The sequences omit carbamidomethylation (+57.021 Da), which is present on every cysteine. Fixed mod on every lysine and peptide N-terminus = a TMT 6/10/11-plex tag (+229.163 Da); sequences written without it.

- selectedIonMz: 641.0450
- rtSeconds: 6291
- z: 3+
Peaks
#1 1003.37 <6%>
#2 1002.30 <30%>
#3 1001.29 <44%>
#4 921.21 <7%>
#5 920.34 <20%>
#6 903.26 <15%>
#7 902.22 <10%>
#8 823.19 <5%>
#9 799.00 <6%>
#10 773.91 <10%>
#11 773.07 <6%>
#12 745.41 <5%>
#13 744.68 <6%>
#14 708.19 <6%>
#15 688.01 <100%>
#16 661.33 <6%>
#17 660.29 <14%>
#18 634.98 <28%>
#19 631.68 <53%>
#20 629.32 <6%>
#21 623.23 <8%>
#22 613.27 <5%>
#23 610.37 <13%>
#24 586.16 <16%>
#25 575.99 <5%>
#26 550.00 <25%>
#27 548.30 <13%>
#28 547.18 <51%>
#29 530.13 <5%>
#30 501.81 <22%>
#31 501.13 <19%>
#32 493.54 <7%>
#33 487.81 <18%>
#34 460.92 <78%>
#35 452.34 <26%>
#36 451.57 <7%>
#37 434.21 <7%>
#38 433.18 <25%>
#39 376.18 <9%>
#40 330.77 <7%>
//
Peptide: unassigned

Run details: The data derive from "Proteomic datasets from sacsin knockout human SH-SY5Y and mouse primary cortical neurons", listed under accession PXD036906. The origin of the sample is Mus musculus. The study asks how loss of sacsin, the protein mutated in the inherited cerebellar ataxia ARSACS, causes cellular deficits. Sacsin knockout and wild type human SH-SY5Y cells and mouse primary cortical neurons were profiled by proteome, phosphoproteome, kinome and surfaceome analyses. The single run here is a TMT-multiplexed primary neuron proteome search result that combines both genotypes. Protease for the digest: trypsin. Ion dissociation was performed by CID. MS2 resolution: low (0.5 m/z tolerance).